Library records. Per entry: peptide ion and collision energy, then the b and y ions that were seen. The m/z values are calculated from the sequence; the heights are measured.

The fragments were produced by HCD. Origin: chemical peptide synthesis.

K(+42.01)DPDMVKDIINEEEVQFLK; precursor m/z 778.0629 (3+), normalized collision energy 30
147.113 (rel. 120) [y1]
260.197 (rel. 100) [y2]
286.140 (rel. 940) [b2]
383.193 (rel. 20) [b3]
407.265 (rel. 150) [y3]
486.229 (rel. 180) [b8^2]
498.219 (rel. 40) [b4]
535.324 (rel. 170) [y4]
542.771 (rel. 70) [b9^2]
568.285 (rel. 10) [y9^2]
624.827 (rel. 10) [y10^2]
629.260 (rel. 70) [b5]
634.392 (rel. 140) [y5]
656.334 (rel. 20) [b11^2]
728.328 (rel. 180) [b6]
763.435 (rel. 180) [y6]
785.377 (rel. 20) [b13^2]
802.930 (rel. 90) [y13^2]
849.898 (rel. 30) [b14^2]
852.464 (rel. 70) [y14^2]
892.477 (rel. 250) [y7]
917.985 (rel. 110) [y15^2]
971.450 (rel. 130) [b8]
975.498 (rel. 60) [y16^2]
1021.520 (rel. 240) [y8]
1024.024 (rel. 1000) [y17^2]
1081.538 (rel. 90) [y18^2]
1084.534 (rel. 160) [b9]
1135.563 (rel. 440) [y9]
1197.618 (rel. 50) [b10]
1248.647 (rel. 160) [y10]
1361.731 (rel. 40) [y11]
1476.758 (rel. 90) [y12]
1604.853 (rel. 50) [y13]

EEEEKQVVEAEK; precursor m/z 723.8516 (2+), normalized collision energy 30
147.113 (rel. 790) [y1]
259.092 (rel. 620) [b2]
276.155 (rel. 440) [y2]
347.193 (rel. 900) [y3]
388.135 (rel. 270) [b3]
465.766 (rel. 170) [y8^2]
476.235 (rel. 740) [y4]
486.238 (rel. 40) [b8^2]
517.178 (rel. 200) [b4]
530.288 (rel. 250) [y9^2]
550.759 (rel. 90) [b9^2]
575.304 (rel. 650) [y5]
594.809 (rel. 600) [y10^2]
645.273 (rel. 110) [b5]
659.330 (rel. 440) [y11^2]
674.372 (rel. 710) [y6]
773.331 (rel. 280) [b6]
802.430 (rel. 1000) [y7]
872.400 (rel. 340) [b7]
930.525 (rel. 740) [y8]
971.468 (rel. 220) [b8]
1059.568 (rel. 490) [y9]
1100.511 (rel. 170) [b9]
1171.548 (rel. 220) [b10]
1188.611 (rel. 360) [y10]
1300.590 (rel. 180) [b11]

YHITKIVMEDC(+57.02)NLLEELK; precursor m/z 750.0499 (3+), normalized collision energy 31
147.113 (rel. 234) [y1]
260.197 (rel. 172) [y2]
301.130 (rel. 1000) [b2]
378.724 (rel. 31) [b6^2]
389.239 (rel. 125) [y3]
414.214 (rel. 234) [b3]
428.258 (rel. 31) [b7^2]
515.261 (rel. 47) [b4]
518.282 (rel. 156) [y4]
631.366 (rel. 266) [y5]
643.356 (rel. 109) [b5]
744.450 (rel. 109) [y6]
752.850 (rel. 94) [b12^2]
756.440 (rel. 109) [b6]
809.392 (rel. 94) [b13^2]
855.509 (rel. 109) [b7]
858.493 (rel. 172) [y7]
867.444 (rel. 31) [y14^2]
917.968 (rel. 94) [y15^2]
974.510 (rel. 156) [y16^2]
994.976 (rel. 94) [b16^2]
1018.524 (rel. 156) [y8]
1133.551 (rel. 203) [y9]
1230.619 (rel. 31) [b10]
1262.593 (rel. 156) [y10]
1393.634 (rel. 172) [y11]

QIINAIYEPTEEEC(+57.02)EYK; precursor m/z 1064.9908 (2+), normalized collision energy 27
147.113 (rel. 20) [y1]
242.150 (rel. 310) [b2]
310.176 (rel. 50) [y2]
355.234 (rel. 150) [b3]
469.277 (rel. 70) [b4]
540.314 (rel. 340) [b5]
592.742 (rel. 20) [y9^2]
599.249 (rel. 90) [y4]
653.398 (rel. 160) [b6]
728.292 (rel. 70) [y5]
816.461 (rel. 60) [b7]
857.335 (rel. 90) [y6]
944.419 (rel. 20) [y15^2]
945.504 (rel. 70) [b8]
986.377 (rel. 40) [y7]
1087.425 (rel. 30) [y8]
1184.478 (rel. 970) [y9]
1313.520 (rel. 440) [y10]
1476.583 (rel. 1000) [y11]
1589.668 (rel. 330) [y12]
1660.705 (rel. 130) [y13]
1774.748 (rel. 210) [y14]
1887.832 (rel. 110) [y15]

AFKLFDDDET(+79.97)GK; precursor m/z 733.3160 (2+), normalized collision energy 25
147.113 (rel. 180) [y1]
204.134 (rel. 230) [y2]
219.113 (rel. 80) [b2]
347.208 (rel. 220) [b3]
385.148 (rel. 110) [y3]
460.292 (rel. 760) [b4]
514.191 (rel. 110) [y4]
607.360 (rel. 230) [b5]
624.263 (rel. 910) [y10^2]
629.218 (rel. 160) [y5]
697.797 (rel. 170) [y11^2]
722.387 (rel. 290) [b6]
744.245 (rel. 300) [y6]
837.414 (rel. 120) [b7]
859.272 (rel. 370) [y7]
952.441 (rel. 170) [b8]
1006.340 (rel. 1000) [y8]
1081.484 (rel. 140) [b9]
1119.424 (rel. 750) [y9]
1247.519 (rel. 80) [y10]

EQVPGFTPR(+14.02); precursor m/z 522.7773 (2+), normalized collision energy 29
258.108 (rel. 310) [b2]
286.187 (rel. 20) [y2]
344.692 (rel. 370) [y6^2]
357.177 (rel. 60) [b3]
387.235 (rel. 30) [y3]
394.227 (rel. 30) [y7^2]
534.303 (rel. 30) [y4]
591.325 (rel. 80) [y5]
688.378 (rel. 1000) [y6]
787.446 (rel. 100) [y7]

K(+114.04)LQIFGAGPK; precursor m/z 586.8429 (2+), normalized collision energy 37
147.113 (rel. 70) [y1]
244.166 (rel. 270) [y2]
301.187 (rel. 540) [y3]
356.229 (rel. 150) [b2]
372.224 (rel. 200) [y4]
429.246 (rel. 430) [y5]
484.288 (rel. 170) [b3]
576.314 (rel. 770) [y6]
597.372 (rel. 30) [b4]
689.398 (rel. 640) [y7]
817.457 (rel. 1000) [y8]
929.520 (rel. 20) [b8]
930.541 (rel. 570) [y9]